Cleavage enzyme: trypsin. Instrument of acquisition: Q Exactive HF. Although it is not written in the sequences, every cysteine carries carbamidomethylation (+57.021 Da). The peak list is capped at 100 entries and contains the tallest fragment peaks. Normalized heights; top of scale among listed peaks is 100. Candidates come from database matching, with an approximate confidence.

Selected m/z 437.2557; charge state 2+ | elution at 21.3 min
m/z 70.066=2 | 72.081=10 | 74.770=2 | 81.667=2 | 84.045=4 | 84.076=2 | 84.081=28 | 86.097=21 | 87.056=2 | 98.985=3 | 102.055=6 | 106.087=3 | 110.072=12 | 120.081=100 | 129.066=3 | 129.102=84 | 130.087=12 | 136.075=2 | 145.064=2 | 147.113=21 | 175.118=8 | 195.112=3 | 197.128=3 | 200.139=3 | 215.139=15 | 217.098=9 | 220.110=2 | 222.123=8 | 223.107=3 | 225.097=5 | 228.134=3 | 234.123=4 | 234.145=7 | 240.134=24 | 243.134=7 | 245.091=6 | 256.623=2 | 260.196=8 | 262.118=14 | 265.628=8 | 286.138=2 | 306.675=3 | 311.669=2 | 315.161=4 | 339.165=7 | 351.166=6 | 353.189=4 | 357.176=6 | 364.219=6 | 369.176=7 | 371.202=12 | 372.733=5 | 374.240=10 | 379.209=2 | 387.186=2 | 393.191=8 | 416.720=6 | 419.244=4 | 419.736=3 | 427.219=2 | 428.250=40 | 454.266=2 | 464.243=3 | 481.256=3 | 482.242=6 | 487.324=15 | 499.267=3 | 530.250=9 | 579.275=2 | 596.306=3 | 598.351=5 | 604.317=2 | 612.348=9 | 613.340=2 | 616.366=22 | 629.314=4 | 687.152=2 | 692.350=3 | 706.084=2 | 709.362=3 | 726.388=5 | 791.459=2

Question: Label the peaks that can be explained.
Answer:
147.113 y1 +K
260.196 y2 +L
374.240 y3 +N
487.324 y4 +L
616.366 y5 +E
372.733 y6++ +K
387.186 b3 +EKE
129.102 y1-H2O
130.087 y1-NH3
598.351 y5-H2O
364.219 y6-NH3++
240.134 b2-H2O
369.176 b3-H2O
596.306 b5-H2O
102.055 a1
428.250 prec-H2O++
339.165 internal ELN-H2O
357.176 internal ELN
84.045 imm. E-H2O
84.081 imm. K-NH3
86.097 imm. L/I
87.056 imm. N

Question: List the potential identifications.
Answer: EKELNLK (confidence 0.99)

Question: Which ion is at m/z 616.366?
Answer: Peak m/z 616.366 -> y5: the last 5 residues (ELNLK), charge 1+.

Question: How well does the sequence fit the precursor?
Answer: Theoretical m/z = 437.2556, thus error = +0.1 ppm.